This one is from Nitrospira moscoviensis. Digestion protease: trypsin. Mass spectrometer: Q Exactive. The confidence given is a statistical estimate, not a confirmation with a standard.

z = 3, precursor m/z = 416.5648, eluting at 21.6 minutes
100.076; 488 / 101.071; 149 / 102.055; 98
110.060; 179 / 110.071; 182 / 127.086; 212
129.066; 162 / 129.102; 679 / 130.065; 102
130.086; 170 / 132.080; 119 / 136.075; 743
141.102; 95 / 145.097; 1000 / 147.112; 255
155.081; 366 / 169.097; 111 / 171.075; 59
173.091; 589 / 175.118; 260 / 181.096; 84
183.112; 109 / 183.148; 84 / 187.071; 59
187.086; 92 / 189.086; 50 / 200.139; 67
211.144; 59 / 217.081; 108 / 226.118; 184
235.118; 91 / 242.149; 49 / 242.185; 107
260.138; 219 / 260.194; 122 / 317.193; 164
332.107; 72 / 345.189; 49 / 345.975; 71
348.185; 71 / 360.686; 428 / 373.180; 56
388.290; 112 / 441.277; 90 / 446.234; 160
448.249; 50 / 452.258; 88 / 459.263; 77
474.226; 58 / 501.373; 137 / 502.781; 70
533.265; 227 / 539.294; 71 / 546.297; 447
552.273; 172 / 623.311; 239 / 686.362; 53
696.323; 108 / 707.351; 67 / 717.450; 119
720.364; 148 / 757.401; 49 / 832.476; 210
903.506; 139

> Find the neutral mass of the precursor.
1246.673 Da = 3 × (m/z − 1.00728).

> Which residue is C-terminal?
Lysine [K].

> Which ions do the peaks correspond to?
147.112  y(1)
260.194  y(2)
388.290  y(3)
501.373  y(4)
717.450  y(6)
832.476  y(7)
903.506  y(8)
452.258  y(8)++
502.781  y(9)++
173.091  b(2)
129.102  y(1)-H2O
130.086  y(1)-NH3
242.185  y(2)-H2O
155.081  b(2)-H2O
226.118  b(3)-H2O
145.097  a(2)
332.107  internal DSE
102.055  E immonium

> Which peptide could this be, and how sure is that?
ATATADSELKIK
Probability: 0.99

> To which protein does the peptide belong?
Uncharacterized protein (NITMOv2_3645, A0A0K2GHE7), residues 2 to 13.

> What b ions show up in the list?
b2.

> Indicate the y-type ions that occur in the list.
y1, y2, y3, y4, y6, y7, y8 and y9.

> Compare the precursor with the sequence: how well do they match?
From the calculated m/z, 416.5662, an error of -3.4 ppm follows.